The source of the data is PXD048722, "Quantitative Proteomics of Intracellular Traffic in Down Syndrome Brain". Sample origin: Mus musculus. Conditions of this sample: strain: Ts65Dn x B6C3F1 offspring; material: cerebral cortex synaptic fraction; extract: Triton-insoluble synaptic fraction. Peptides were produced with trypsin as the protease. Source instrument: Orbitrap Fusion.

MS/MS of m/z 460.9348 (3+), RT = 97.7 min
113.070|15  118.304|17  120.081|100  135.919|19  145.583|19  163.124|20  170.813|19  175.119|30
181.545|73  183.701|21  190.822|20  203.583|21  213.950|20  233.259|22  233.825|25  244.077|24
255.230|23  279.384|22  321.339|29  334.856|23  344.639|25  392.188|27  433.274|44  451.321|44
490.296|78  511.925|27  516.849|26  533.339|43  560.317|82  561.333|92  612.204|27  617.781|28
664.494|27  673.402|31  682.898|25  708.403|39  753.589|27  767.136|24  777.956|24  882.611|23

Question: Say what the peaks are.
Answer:
immonium F: 120.081
y1: 175.119
b1: 433.274
b2: 490.296
a3: 533.339
y5: 560.317
b3: 561.333
y6: 673.402
b4: 708.403

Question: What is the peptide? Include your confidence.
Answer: (tmtpro)-QGAFLVNTAR, probability 98%

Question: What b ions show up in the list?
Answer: b1, b2, b3 and b4.

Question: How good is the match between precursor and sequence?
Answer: m/z calculated: 460.9355. Resulting error: -1.5 ppm.

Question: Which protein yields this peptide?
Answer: C-terminal-binding protein 1 (Ctbp1, O88712), residues 257 to 266.

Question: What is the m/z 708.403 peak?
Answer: Peak at m/z 708.403, assigned b4: the first 4 residues (QGAF), charge 1+.